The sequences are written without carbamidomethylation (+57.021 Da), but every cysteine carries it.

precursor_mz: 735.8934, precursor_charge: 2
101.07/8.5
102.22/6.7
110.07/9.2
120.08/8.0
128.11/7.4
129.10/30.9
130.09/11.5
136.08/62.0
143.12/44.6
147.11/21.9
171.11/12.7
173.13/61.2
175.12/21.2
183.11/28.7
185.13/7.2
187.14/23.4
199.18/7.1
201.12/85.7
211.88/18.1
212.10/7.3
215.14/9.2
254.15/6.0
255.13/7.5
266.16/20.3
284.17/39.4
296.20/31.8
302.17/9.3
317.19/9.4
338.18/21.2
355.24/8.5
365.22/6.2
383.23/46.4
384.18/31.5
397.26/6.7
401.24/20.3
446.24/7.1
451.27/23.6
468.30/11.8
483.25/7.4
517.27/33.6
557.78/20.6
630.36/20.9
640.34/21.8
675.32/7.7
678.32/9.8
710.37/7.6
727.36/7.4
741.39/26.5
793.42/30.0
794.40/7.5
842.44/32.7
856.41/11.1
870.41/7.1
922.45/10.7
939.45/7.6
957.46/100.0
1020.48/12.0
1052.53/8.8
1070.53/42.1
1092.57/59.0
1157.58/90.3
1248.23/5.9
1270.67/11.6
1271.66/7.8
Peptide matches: {"VTISIDTTGDALHK": "99%"}
Mods: none
Calculated monoisotopic mass: 1469.7726 Da
Precursor error: -0.2 ppm
Precursor neutral mass: 1469.772 Da
Residues whose order the peaks leave open: V1-T2, G9-D10
Labelled peaks: 957.46 -> y9 | 1157.58 -> y11 | 201.12 -> b2 | 173.13 -> a2 | 383.23 -> b4-H2O | 1070.53 -> y10 | 284.17 -> y2 | 842.44 -> y8 | 296.20 -> b3-H2O | 129.10 -> y1-H2O | 183.11 -> b2-H2O | 741.39 -> y7 | 451.27 -> y4-NH3 | 187.14 -> internal TI-CO | 147.11 -> y1 | 640.34 -> y6 | 266.16 -> y2-H2O | 401.24 -> b4 | 468.30 -> y4 | 1270.67 -> y12 | 130.09 -> y1-NH3 | 302.17 -> internal TIS | 215.14 -> internal TI | 110.07 -> immonium H | 1052.53 -> y10-H2O | 939.45 -> y9-H2O | 185.13 -> internal AL | 397.26 -> y3

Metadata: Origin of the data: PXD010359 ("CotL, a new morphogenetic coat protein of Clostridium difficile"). Sample: Clostridioides difficile 630. Sample details: strain: 630; material: spores; extract: total spore proteins, urea 8 M. Protein cleavage by trypsin. The instrument was Q Exactive HF, and the fragmentation method was HCD.